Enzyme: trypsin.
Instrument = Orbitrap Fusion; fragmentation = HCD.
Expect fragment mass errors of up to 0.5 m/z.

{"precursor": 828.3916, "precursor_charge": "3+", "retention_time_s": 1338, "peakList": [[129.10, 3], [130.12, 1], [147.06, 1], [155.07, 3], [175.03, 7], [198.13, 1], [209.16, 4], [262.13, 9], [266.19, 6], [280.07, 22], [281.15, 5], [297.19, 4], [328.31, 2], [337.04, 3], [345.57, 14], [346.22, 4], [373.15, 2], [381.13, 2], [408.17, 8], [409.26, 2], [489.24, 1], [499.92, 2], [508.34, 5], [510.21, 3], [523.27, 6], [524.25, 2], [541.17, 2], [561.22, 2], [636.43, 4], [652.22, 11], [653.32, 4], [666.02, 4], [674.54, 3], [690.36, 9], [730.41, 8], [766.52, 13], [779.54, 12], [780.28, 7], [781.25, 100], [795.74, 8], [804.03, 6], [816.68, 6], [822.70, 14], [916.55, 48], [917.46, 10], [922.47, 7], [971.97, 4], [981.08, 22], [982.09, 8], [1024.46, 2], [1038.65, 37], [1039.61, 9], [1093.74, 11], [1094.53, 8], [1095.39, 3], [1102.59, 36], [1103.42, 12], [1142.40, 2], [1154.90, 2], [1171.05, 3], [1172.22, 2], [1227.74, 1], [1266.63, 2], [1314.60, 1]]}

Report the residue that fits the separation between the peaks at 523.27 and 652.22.
For a gap of 128.95, the match is glutamate (E), with residue mass 129.04.

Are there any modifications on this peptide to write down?
Negative.

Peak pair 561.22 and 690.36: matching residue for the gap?
A gap of 129.14 fits glutamate (E), residue mass 129.04.

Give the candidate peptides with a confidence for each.
1. AAHQDEPQFGAQSTPLDERTER	0.99

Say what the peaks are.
{"y1": 175.03, "b3-H2O or b5(2+)": 262.13, "b3": 280.07, "y5(2+)": 345.57, "b4": 408.17, "b4+i": 409.26, "y8(2+)": 508.34, "b5": 523.27, "b5+i": 524.25, "b10(2+)": 541.17, "y4": 561.22, "b6": 652.22, "b6+i": 653.32, "y5": 690.36, "y13(2+)": 730.41, "y20(3+)": 781.25, "y14(2+)": 804.03, "precursor-H2O(3+)": 822.70, "y16(2+)": 916.55, "y17-H2O(2+)": 971.97, "y17(2+)": 981.08, "b9": 1024.46, "y18(2+)": 1038.65, "y19-H2O(2+)": 1093.74, "y19(2+)": 1102.59, "y20(2+)": 1171.05}

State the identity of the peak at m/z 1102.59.
The m/z 1102.59 peak is y19(2+), meaning the last 19 residues (QDEPQFGAQSTPLDERTER), charge 2+.

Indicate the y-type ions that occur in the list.
y1, y4, y5, y8, y13, y14, y16, y17, y18, y19 and y20.

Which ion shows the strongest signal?
m/z: 781.25 | Ion: y20(3+) | Description: the last 20 residues (HQDEPQFGAQSTPLDERTER), charge 3+